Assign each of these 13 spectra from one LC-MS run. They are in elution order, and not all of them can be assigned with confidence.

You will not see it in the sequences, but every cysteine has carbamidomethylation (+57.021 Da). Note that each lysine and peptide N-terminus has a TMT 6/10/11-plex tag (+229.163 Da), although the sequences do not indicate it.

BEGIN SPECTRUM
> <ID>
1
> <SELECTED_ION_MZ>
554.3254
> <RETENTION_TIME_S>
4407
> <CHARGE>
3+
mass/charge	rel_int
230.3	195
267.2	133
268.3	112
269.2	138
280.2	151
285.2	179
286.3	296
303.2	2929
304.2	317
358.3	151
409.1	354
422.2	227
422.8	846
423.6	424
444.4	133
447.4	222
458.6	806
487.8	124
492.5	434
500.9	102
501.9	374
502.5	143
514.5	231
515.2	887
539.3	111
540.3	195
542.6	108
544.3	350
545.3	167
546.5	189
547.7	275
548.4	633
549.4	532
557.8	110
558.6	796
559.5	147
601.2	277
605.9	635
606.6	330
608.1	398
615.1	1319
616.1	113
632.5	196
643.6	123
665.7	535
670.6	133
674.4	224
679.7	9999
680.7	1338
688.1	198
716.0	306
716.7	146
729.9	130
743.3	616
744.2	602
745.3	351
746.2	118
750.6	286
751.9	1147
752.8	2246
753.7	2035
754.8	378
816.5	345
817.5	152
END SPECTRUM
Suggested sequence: KQ(deam)EALSLEQR
P(correct): 0.60
Next best: KQEALSLEQR as its M+1 isotope (prob. 0.20); KQEALSLEQ(deam)R (prob. 0.05)
Protein: Tektin (TEKT2, A0A671Z047)
Taxon: Sparus aurata
Peak assignments for the first candidate:
303.2  y2
816.5  y7
515.2  b5++
679.7  b8++

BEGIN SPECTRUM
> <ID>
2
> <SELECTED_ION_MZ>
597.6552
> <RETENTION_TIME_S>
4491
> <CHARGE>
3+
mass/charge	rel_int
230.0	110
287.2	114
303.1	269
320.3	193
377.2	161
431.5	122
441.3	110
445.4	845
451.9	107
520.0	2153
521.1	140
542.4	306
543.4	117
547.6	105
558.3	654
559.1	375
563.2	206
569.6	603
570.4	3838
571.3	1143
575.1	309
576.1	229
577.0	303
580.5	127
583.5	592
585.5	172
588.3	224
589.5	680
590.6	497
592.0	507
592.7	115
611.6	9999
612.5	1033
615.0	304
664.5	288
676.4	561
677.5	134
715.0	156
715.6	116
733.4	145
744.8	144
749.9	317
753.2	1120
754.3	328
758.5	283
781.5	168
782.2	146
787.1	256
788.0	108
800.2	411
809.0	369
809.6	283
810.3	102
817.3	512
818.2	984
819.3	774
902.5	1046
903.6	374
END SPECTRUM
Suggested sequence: GPGEYRPELVTSTR
P(correct): 0.99
Next best: none found
Protein: Tripartite motif containing 35-30 (cimap1b, A0A671YE86)
Taxon: Sparus aurata
Order not shown by the fragments: P2-E4, Y5-R6, P7-E8, T11-S12
Peak assignments:
563.2  y5
676.4  y6
902.5  y8
611.6  y10++
753.2  y13++
570.4  b4
445.4  b6++
558.3  b8++
615.0  b9++
664.5  b10++
758.5  b12++
809.0  b13++
571.3  b4 isotope
677.5  y6 isotope
903.6  y8 isotope

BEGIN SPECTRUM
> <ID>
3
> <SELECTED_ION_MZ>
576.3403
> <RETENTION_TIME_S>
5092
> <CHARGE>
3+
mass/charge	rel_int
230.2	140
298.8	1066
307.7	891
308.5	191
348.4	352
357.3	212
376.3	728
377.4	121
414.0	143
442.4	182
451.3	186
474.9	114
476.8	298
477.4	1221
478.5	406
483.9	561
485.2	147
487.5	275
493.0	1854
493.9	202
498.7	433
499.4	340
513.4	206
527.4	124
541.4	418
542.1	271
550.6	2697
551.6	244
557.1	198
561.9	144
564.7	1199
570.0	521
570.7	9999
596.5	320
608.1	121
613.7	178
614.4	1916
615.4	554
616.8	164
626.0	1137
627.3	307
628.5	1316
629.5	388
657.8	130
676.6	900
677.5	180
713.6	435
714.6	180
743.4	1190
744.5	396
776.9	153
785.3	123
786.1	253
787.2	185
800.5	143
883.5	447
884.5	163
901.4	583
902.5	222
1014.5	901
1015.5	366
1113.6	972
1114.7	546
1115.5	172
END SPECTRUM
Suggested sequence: ALVDN(deam)GTLVHTK
P(correct): 0.99
Next best: none found
Protein: Histone H1 (A0A671VCQ7)
Taxon: Sparus aurata
Order not shown by the fragments: A1-V3, G6-T7
Peak assignments:
376.3  y1
477.4  y2
614.4  y3
307.7  y3++
713.6  y4
357.3  y4++
493.0  y7++
550.6  y8++
513.4  b3
628.5  b4
743.4  b5
901.4  b7
1014.5  b8
1113.6  b9
626.0  b10++
676.6  b11++
596.5  y3-H2O
483.9  y7-H2O++
541.4  y8-H2O++
883.5  b7-H2O
570.7  p-H2O+++
377.4  y1 isotope
478.5  y2 isotope
615.4  y3 isotope
629.5  b4 isotope
714.6  y4 isotope
744.5  b5 isotope
884.5  b7-H2O isotope
902.5  b7 isotope
1015.5  b8 isotope
1114.7  b9 isotope

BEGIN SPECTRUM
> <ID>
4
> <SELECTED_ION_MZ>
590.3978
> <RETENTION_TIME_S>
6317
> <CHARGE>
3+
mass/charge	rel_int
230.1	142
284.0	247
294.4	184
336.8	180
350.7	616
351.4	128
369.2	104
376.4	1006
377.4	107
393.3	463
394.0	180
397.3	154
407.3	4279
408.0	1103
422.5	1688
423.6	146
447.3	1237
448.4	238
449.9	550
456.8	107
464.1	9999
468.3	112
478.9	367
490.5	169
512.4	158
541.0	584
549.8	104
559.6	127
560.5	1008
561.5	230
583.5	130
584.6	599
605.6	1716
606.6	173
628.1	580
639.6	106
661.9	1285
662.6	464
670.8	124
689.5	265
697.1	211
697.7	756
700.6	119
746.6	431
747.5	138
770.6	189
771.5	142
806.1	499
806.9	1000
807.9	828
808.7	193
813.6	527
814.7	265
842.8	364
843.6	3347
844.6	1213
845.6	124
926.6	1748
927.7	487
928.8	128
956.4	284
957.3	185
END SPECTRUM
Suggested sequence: LLKIGPQ(deam)LAK
P(correct): 0.90
Next best: LLKIPGQ(deam)LAK (prob. 0.05)
The peaks leave doubt about the order of one residue pair.
Protein: Microtubule actin crosslinking factor 1 (MACF1, A0A671XC21)
Taxon: Sparus aurata
Order not shown by the fragments: L1-K3, G5-P6
Peak assignments for the first candidate:
376.4  y1
447.3  y2
560.5  y3
689.5  y4
843.6  y6
422.5  y6++
956.4  y7
478.9  y7++
813.6  b3
407.3  b3++
926.6  b4
464.1  b4++
541.0  b6++
605.6  b7++
661.9  b8++
697.7  b9++
584.6  p-H2O+++
377.4  y1 isotope
448.4  y2 isotope
561.5  y3 isotope
814.7  b3 isotope
844.6  y6 isotope
927.7  b4 isotope
957.3  y7 isotope

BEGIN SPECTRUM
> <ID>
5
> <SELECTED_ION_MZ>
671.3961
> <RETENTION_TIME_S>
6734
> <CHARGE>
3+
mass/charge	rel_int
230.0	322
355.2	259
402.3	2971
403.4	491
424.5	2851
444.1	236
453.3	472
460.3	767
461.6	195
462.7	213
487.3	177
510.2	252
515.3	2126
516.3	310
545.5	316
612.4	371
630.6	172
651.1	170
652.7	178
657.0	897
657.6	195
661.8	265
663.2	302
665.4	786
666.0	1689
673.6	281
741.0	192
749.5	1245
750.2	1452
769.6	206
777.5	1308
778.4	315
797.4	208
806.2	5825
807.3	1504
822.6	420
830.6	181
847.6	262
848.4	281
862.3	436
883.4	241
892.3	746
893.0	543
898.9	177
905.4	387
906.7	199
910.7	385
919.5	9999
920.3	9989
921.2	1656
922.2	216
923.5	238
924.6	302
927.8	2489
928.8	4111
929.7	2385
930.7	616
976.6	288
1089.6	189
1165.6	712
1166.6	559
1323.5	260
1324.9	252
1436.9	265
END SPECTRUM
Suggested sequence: GDLPPLTLESIKDR
P(correct): 0.99
Next best: none found
Protein: Acyl carrier protein (NDUFAB1, A0A671XPQ0)
Taxon: Sparus aurata
Order not shown by the fragments: G1-D2, P5-L6, S10-K12
Peak assignments:
847.6  y5
424.5  y5++
976.6  y6
1089.6  y7
545.5  y7++
749.5  y11++
806.2  y12++
402.3  b2
515.3  b3
612.4  b4
822.6  b6
923.5  b7
1165.6  b9
862.3  b12++
919.5  b13++
905.4  b7-H2O
453.3  b7-H2O++
910.7  b13-H2O++
403.4  b2 isotope
516.3  b3 isotope
1166.6  b9 isotope

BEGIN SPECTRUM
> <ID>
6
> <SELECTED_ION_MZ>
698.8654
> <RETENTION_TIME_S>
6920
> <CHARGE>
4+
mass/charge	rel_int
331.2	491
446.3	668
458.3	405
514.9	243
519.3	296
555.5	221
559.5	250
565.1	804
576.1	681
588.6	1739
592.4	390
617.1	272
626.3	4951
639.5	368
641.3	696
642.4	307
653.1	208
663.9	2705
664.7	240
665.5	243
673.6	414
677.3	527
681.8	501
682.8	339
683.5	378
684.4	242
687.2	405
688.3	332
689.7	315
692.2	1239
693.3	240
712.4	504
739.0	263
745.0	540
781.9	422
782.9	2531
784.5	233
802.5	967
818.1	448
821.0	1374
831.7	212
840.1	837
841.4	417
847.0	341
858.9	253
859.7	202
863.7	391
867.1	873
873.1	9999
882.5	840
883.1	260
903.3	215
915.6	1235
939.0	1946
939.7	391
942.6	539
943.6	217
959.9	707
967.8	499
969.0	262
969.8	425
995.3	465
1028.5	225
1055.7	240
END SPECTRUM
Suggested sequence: AVGACATDKDNMAIIDQLDGVR as its M+1 isotope
P(correct): 0.90
Next best: none found
Protein: Outer dynein arm docking complex subunit 2 (ODAD2, A0A671YSG6)
Taxon: Sparus aurata
Order not shown by the fragments: A1-A13, D16-Q17, G20-R22
Peak assignments:
331.2  y3
446.3  y4
559.5  y5
802.5  y7
915.6  y8
882.5  b13++
939.0  b14++
663.9  y12-H2O++

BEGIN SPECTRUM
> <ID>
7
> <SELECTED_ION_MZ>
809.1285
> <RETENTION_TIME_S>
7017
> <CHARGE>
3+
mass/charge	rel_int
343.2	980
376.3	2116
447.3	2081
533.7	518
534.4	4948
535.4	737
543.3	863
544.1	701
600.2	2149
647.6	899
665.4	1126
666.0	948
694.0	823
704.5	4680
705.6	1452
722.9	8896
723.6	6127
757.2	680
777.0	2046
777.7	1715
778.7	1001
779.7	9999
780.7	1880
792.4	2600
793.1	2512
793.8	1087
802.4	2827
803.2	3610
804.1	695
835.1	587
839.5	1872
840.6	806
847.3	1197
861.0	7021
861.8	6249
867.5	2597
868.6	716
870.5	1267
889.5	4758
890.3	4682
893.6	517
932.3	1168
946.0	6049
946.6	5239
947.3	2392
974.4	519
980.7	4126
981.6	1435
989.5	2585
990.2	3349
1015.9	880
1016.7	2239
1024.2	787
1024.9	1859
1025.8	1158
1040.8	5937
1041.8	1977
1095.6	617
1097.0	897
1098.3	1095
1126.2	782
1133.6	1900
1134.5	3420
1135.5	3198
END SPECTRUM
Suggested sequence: SGKPQELMDLYGISAK as its M+1 isotope
P(correct): 0.99
Next best: none found
Protein: Transketolase (TKTL2, A0A671USA3)
Taxon: Sparus aurata
Order not shown by the fragments: S1-E6
Peak assignments:
376.3  y1
447.3  y2
534.4  y3
647.6  y4
704.5  y5
867.5  y6
980.7  y7
1095.6  y8
543.3  b6++
600.2  b7++
665.4  b8++
722.9  b9++
779.7  b10++
861.0  b11++
889.5  b12++
946.0  b13++
989.5  b14++
803.2  p-H2O+++
535.4  y3 isotope
705.6  y5 isotope
868.6  y6 isotope
981.6  y7 isotope

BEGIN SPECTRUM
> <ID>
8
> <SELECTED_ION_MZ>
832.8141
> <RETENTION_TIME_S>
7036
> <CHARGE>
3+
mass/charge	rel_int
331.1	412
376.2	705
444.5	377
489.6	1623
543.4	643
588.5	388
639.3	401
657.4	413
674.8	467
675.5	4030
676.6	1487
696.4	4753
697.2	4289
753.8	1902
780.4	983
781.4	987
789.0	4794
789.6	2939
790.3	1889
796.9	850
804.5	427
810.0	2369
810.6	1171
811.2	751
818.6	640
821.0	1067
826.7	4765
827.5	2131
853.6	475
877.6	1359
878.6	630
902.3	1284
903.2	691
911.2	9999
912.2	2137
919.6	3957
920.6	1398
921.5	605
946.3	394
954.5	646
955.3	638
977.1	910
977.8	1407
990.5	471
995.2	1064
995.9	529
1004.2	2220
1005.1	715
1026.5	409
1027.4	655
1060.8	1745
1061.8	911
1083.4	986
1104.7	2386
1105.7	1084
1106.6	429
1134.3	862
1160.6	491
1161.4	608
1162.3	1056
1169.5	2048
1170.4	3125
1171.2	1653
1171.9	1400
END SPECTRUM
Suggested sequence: TLVNFDKDNISDSVLK as its M+1 isotope
P(correct): 0.99
Next best: none found
Protein: Dynein axonemal heavy chain 2 (DNAH2, A0A671XQT1)
Taxon: Sparus aurata
Order not shown by the fragments: K7-D8
Peak assignments:
376.2  y1
489.6  y2
588.5  y3
675.5  y4
877.6  y6
990.5  y7
1104.7  y8
789.0  y10++
977.1  y13++
1083.4  y15++
444.5  b2
543.4  b3
657.4  b4
804.5  b5
919.6  b6
696.4  b8++
753.8  b9++
810.0  b10++
853.6  b11++
911.2  b12++
954.5  b13++
1004.2  b14++
1060.8  b15++
902.3  b12-H2O++
995.2  b14-H2O++
826.7  p-H2O+++
676.6  y4 isotope
878.6  y6 isotope
920.6  b6 isotope
1105.7  y8 isotope

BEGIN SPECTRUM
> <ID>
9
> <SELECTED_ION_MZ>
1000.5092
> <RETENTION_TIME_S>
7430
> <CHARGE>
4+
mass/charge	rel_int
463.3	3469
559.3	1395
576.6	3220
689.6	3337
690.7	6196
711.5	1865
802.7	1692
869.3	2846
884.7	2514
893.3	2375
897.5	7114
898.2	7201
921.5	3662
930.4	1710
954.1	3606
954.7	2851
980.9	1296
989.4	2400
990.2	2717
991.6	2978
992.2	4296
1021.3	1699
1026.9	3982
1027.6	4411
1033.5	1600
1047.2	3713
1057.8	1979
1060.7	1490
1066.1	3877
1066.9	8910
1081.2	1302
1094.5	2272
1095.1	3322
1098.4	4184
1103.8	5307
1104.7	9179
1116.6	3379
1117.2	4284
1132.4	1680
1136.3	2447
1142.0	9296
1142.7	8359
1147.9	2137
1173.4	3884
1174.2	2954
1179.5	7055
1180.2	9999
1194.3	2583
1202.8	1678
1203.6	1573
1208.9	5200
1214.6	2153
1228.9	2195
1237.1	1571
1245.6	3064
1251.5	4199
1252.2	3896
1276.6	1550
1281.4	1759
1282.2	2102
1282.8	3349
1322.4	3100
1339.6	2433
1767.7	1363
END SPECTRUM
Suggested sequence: unknown

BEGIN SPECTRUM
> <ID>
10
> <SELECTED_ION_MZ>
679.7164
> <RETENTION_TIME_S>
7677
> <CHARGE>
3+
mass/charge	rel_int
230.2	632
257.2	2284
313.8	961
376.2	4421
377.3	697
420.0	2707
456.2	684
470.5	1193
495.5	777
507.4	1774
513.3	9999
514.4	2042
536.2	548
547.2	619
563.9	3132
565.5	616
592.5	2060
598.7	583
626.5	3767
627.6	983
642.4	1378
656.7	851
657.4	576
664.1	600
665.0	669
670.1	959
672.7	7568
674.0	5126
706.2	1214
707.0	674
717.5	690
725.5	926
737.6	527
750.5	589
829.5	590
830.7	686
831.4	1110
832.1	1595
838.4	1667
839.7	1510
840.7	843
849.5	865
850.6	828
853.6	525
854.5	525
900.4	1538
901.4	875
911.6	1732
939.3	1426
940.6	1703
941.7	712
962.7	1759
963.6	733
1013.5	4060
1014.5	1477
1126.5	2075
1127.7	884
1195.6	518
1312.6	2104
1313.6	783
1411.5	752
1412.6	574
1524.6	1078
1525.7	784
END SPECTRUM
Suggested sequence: TFSN(deam)GYLIGEVLHK
P(correct): 0.95
Next best: none found
Protein: Sperm flagellar 2 (spef2, A0A671UDH7)
Taxon: Sparus aurata
Order not shown by the fragments: T1-S3, N4-Y6
Peak assignments:
376.2  y1
513.3  y2
257.2  y2++
626.5  y3
313.8  y3++
725.5  y4
854.5  y5
911.6  y6
456.2  y6++
565.5  b3
900.4  b6
1013.5  b7
507.4  b7++
1126.5  b8
563.9  b8++
592.5  b9++
1312.6  b10
656.7  b10++
706.2  b11++
1524.6  b12
831.4  b13++
547.2  b3-H2O
642.4  y9-NH3++ or y9-H2O++
674.0  p-H2O+++
377.3  y1 isotope
514.4  y2 isotope
627.6  y3 isotope
901.4  b6 isotope
1014.5  b7 isotope
1127.7  b8 isotope
1313.6  b10 isotope
1525.7  b12 isotope

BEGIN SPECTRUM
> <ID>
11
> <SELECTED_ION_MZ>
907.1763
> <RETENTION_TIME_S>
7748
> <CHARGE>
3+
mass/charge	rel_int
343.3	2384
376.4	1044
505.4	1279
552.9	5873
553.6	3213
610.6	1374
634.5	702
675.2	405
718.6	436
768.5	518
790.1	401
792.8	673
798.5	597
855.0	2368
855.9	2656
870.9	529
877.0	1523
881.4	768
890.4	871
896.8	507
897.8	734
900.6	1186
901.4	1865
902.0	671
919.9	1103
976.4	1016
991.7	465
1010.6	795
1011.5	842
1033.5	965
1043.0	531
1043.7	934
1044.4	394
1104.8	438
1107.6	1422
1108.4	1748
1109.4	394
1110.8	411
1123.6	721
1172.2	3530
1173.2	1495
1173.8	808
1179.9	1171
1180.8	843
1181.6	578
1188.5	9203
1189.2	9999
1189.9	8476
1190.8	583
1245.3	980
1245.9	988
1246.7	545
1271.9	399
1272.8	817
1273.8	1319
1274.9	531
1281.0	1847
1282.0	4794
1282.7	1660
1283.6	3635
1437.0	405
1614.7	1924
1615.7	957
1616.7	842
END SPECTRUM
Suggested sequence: LPSQLLELCSEDLKEEK as its M+1 isotope
P(correct): 0.99
Next best: none found
Protein: WD repeat-containing protein 76 (wdr76, A0A671WLA5)
Taxon: Sparus aurata
Order not shown by the fragments: P2-L5
Peak assignments:
376.4  y1
505.4  y2
634.5  y3
991.7  y4
1104.8  y5
552.9  y5++
610.6  y6++
675.2  y7++
718.6  y8++
798.5  y9++
855.0  y10++
919.9  y11++
976.4  y12++
1188.5  y16++
792.8  y16+++
343.3  b1
768.5  b5
881.4  b6
1010.6  b7
1123.6  b8
1283.6  b9
1614.7  b12
1043.0  b14++
1107.6  b15++
1172.2  b16++
1179.9  y16-H2O++
553.6  b8-H2O++
1615.7  b12 isotope

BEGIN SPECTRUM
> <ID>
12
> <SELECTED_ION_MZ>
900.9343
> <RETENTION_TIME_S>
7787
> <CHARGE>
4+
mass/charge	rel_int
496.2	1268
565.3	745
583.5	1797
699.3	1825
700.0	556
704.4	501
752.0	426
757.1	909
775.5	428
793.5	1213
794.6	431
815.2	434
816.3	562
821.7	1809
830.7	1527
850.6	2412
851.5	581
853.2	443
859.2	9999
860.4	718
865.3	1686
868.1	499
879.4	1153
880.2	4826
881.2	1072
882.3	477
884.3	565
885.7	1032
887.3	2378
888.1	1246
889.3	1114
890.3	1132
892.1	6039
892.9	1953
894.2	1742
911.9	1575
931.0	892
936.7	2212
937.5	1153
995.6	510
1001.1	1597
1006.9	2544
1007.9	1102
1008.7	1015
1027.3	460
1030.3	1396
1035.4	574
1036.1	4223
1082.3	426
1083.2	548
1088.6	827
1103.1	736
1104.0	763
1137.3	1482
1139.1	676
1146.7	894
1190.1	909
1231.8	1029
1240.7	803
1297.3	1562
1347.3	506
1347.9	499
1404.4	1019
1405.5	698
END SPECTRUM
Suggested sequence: GILNN(deam)GHSFQVDFVDDTDSSTLTGGPISGTYR
P(correct): 0.80
Next best: GILN(deam)NGHSFQVDFVDDTDSSTLTGGPISGTYR (prob. 0.15)
Localization is not certain.
Protein: Carbonic anhydrase (cahz, A0A671VMP8)
Taxon: Sparus aurata
Peak assignments for the first candidate:
496.2  y4
583.5  y5
793.5  y7
850.6  y8
936.7  b7
830.7  b13++
880.2  b14++
1146.7  b19++
1190.1  b20++
1240.7  b21++
1297.3  b22++
1347.9  b23++
565.3  y5-H2O
775.5  y7-H2O
1231.8  b21-H2O++
794.6  y7 isotope
851.5  y8 isotope
937.5  b7 isotope

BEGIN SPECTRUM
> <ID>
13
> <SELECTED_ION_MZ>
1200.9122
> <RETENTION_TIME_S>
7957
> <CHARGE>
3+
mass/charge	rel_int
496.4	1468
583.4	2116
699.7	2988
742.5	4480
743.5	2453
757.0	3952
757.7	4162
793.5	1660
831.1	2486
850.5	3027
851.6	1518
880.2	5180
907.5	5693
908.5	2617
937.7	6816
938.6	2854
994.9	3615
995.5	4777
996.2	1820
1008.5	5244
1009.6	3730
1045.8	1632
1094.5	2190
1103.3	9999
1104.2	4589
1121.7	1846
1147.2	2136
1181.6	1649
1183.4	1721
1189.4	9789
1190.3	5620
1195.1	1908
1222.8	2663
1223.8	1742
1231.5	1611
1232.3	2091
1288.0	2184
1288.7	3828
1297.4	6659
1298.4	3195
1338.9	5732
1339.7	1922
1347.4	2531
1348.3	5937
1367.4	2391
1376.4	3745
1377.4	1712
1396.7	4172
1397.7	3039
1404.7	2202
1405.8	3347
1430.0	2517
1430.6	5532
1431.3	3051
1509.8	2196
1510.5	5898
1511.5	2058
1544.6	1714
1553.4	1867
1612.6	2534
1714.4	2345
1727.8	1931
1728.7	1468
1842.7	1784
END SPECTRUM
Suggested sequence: GILNN(deam)GHSFQVDFVDDTDSSTLTGGPISGTYR
P(correct): 0.90
Next best: GILN(deam)NGHSFQVDFVDDTDSSTLTGGPISGTYR (prob. 0.05)
Localization is not certain.
Protein: Carbonic anhydrase (cahz, A0A671VMP8)
Taxon: Sparus aurata
Order not shown by the fragments: G1-N5, G6-V11, F13-V14, P26-I27, G29-R32
Peak assignments for the first candidate:
496.4  y4
583.4  y5
793.5  y7
850.5  y8
907.5  y9
1008.5  y10
1121.7  y11
1222.8  y12
1396.7  y14
1612.6  y16
1727.8  y17
1842.7  y18
1430.6  y27++
742.5  b5
699.7  b11++
757.0  b12++
880.2  b14++
937.7  b15++
994.9  b16++
1045.8  b17++
1103.3  b18++
1297.4  b22++
1347.4  b23++
1376.4  b24++
1404.7  b25++
1509.8  b27++
1553.4  b28++
1231.5  b21-H2O++
1288.0  b22-H2O++
1338.9  b23-H2O++
1367.4  b24-H2O++
1544.6  y29++ or b28-H2O++
1195.1  p-H2O+++
743.5  b5 isotope
851.6  y8 isotope
908.5  y9 isotope
1009.6  y10 isotope
1223.8  y12 isotope
1728.7  y17 isotope

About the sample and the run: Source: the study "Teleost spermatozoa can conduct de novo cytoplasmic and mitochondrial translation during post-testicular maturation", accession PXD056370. The sample comes from Sparus aurata. The proteins were cleaved with trypsin. The spectra were recorded with CID fragmentation. Expect fragment mass errors of up to 0.5 m/z.